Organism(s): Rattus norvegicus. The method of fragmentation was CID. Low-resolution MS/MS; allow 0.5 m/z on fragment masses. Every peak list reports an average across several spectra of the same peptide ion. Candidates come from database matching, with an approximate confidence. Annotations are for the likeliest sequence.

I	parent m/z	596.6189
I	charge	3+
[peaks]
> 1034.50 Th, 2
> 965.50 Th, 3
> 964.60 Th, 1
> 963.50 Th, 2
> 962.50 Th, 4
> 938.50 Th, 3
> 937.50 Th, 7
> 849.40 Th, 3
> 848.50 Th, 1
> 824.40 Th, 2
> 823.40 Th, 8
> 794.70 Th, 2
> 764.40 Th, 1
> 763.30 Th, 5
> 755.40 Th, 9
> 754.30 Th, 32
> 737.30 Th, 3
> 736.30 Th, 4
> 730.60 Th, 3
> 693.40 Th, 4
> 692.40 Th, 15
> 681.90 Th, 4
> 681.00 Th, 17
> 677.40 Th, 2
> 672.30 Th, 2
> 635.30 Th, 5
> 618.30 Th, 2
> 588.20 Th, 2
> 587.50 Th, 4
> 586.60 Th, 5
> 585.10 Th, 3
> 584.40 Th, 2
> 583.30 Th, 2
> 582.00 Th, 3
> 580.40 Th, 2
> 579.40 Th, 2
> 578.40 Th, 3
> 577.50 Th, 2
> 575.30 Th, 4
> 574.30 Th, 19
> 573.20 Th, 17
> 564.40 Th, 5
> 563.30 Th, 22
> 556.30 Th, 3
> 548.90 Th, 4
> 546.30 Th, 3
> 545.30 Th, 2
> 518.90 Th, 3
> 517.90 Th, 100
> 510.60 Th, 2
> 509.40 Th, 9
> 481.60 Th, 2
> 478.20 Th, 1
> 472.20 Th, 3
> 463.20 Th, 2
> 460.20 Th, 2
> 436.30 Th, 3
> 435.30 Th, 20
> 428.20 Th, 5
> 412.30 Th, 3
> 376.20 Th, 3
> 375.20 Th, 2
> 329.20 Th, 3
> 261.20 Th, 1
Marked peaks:
329.20: b3
428.20: b4
435.30: y3
436.30: y3 M+1
517.90: y8^2
546.30: y4-NH3
548.90: b9^2
563.30: y4
564.40: y4 M+1
573.20: b5-H2O
574.30: b5-NH3
575.30: b5-NH3 M+1
677.40: b11^2
681.00: y10^2
692.40: y5
693.40: y5 M+1
754.30: b6
755.40: b6 M+1
823.40: y6
824.40: y6 M+1
937.50: y7
938.50: y7 M+1
965.50: b8
1034.50: y8
Likeliest peptide: LSQVYYPNMEQPYR
ID confidence: confident
Mods: none
Molecular formula: C81H118N20O24S
Share of listed intensity explained: 74%
From protein: Alpha-S1-casein (Csn1s1, P02661)
Position in protein: 200-213
Taxon: Rattus norvegicus
Order not shown by the fragments: L1-Q3, P12-R14